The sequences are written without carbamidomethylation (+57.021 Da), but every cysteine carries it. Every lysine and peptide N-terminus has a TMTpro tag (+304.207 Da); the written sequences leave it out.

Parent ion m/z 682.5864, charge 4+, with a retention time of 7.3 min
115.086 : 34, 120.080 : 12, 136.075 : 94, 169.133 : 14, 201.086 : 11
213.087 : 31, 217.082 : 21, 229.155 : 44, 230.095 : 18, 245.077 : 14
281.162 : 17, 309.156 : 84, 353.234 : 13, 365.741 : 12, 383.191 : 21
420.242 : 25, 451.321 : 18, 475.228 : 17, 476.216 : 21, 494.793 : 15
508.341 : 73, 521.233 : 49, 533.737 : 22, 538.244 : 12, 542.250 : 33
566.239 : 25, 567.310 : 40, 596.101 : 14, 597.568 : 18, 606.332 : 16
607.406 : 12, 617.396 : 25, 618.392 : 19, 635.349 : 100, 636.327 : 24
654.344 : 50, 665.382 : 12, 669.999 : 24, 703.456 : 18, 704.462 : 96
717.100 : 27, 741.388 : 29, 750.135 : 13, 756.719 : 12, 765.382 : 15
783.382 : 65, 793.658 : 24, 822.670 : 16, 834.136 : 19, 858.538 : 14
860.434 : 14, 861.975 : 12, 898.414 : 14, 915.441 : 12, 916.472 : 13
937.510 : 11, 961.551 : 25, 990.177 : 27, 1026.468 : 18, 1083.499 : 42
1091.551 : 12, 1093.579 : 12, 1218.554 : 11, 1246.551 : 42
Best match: DFSEDQGYPDPPNPCPVGK (prob. 0.99)
PTMs: only the fixed ones
Chemical formula: C108[13C]14H181N25[15N]4O39S
Theoretical neutral mass: 2726.3143 Da
Error: +0.8 ppm
Matched intensity: 60%
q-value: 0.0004
Taxon: Homo sapiens
Precursor neutral mass: 2726.316 Da
Order not shown by the fragments: P9-D10, P11-N13, P14-C15
Fragment ions: 120.08 imm F; 136.08 imm Y; 213.09 internal PD; 217.08 internal SE; 245.08 internal ED; 309.16 internal PPN; 420.24 b1; 451.32 y1; 508.34 y2; 521.23 internal PDPPN; 566.24 internal PPNPC; 567.31 b2; 607.41 y3; 635.35 y9^2; 636.33 b3-18; 654.34 b3; 704.46 y4; 741.39 y11^2; 765.38 b4-18; 783.38 b4; 898.41 b5; 961.55 y6; 1026.47 b6; 1083.50 b7; 1218.55 a8; 1246.55 b8

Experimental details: Sample: Homo sapiens. The peptides come from proteins digested with trypsin. MS/MS on Orbitrap Astral, fragmentation by HCD.